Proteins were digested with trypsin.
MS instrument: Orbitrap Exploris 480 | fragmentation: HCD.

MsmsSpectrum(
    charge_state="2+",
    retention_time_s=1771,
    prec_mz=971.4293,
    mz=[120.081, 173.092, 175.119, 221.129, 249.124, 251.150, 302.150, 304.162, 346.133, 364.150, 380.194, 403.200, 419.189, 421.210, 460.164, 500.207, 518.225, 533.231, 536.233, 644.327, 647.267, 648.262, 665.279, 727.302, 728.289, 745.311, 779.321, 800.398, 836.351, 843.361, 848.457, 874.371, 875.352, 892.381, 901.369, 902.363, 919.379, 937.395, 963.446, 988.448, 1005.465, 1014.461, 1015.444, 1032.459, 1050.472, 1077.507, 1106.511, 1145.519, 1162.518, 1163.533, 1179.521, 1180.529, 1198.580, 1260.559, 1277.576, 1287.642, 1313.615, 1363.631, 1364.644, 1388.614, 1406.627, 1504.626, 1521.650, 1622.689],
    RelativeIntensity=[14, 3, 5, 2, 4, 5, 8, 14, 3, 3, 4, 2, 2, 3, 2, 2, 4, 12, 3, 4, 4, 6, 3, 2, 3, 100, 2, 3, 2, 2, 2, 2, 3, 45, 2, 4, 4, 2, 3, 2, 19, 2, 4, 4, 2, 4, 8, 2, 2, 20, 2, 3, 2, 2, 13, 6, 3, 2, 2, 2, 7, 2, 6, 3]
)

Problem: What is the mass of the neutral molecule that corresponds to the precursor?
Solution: A neutral mass of 1940.844 Da follows from (m/z − 1.00728) × 2.

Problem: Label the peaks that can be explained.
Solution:
* 175.119 = y1
* 304.162 = y2
* 419.189 = y3
* 533.231 = y4
* 648.262 = y5
* 745.311 = y6
* 892.381 = y7
* 1005.465 = y8
* 1106.511 = y9
* 1163.533 = y10
* 1277.576 = y11
* 1406.627 = y12
* 1521.650 = y13
* 1622.689 = y14
* 173.092 = b2
* 421.210 = b4
* 536.233 = b5
* 665.279 = b6
* 779.321 = b7
* 937.395 = b9
* 1050.472 = b10
* 727.302 = y6-H2O
* 728.289 = y6-NH3
* 874.371 = y7-H2O
* 875.352 = y7-NH3
* 1145.519 = y10-H2O
* 1260.559 = y11-NH3
* 1388.614 = y12-H2O
* 1504.626 = y13-NH3
* 302.150 = b3-H2O
* 403.200 = b4-H2O
* 518.225 = b5-H2O
* 647.267 = b6-H2O
* 919.379 = b9-H2O
* 1032.459 = b10-H2O
* 221.129 = internal TF-CO
* 249.124 = internal TF
* 364.150 = internal FTD
* 120.081 = imm(F)

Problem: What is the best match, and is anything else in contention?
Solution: ATFTDENGTLFPDNDER (0.99)